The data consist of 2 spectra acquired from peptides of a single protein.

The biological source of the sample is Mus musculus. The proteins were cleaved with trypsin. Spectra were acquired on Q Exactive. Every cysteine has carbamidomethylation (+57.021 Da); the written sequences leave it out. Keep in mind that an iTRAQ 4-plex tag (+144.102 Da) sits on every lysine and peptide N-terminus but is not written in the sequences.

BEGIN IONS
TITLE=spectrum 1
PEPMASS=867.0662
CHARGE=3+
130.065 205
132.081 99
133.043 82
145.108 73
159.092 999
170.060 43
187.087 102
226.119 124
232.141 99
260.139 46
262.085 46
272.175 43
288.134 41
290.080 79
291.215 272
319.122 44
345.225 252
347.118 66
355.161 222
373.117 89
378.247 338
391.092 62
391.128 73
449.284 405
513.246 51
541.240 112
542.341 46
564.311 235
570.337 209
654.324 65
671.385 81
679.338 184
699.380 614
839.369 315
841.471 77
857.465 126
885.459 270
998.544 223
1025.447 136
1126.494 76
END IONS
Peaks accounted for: y1 = 291.215, y2 = 378.247, y3 = 449.284, y4 = 564.311, y5 = 679.338, y6 = 839.369, y7 = 1025.447, y8 = 1126.494, b1 = 232.141, b2 = 345.225, b4 = 570.337, b5 = 699.380, b6 = 885.459, b7 = 998.544, a4 = 542.341, a5 = 671.385, a6 = 857.465, int(PQ) = 226.119, int(TW-CO) = 260.139, int(CE-CO) = 262.085, int(TW) = 288.134, int(CE) = 290.080, int(WC-CO) = 319.122, int(WC) = 347.118, int(PQE) = 355.161, int(CET-H2O) = 373.117, int(CDD) = 391.092, int(CET) = 391.128, int(PQEW) = 541.240, int(PQEWL) = 654.324, imm. C(cam) = 133.043, imm. W = 159.092, whole tag = 145.108
Candidate: SLPQEWLWCETWCDDASK
Probability correct: 99%

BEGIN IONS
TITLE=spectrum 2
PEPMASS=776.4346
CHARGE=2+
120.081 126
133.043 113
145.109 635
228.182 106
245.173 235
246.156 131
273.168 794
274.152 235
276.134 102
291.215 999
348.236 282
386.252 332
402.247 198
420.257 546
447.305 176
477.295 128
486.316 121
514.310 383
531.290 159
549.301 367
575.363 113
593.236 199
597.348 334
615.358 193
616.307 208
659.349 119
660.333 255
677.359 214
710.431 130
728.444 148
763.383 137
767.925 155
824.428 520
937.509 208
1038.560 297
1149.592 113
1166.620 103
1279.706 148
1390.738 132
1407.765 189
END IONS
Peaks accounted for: y1 = 291.215, y2 = 420.257, y3 = 549.301, y4 = 677.359, y5 = 824.428, y6 = 937.509, y7 = 1038.560, y8 = 1166.620, y9 = 1279.706, b1 = 273.168, b2 = 386.252, b3 = 514.310, b4 = 615.358, b5 = 728.444, y2-H2O = 402.247, y3-H2O = 531.290, y4-H2O = 659.349, y4-NH3 = 660.333, y8-NH3 = 1149.592, b4-H2O = 597.348, b5-H2O = 710.431, a1 = 245.173, a3 = 486.316, prec-NH3²⁺ = 767.925, int(FQ) = 276.134, imm. F = 120.081, whole tag = 145.109
Candidate: QLQTLFQEEK
Probability correct: 99%

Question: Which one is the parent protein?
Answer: UDP-glucose:glycoprotein glucosyltransferase 1 (Uggt1, Q6P5E4).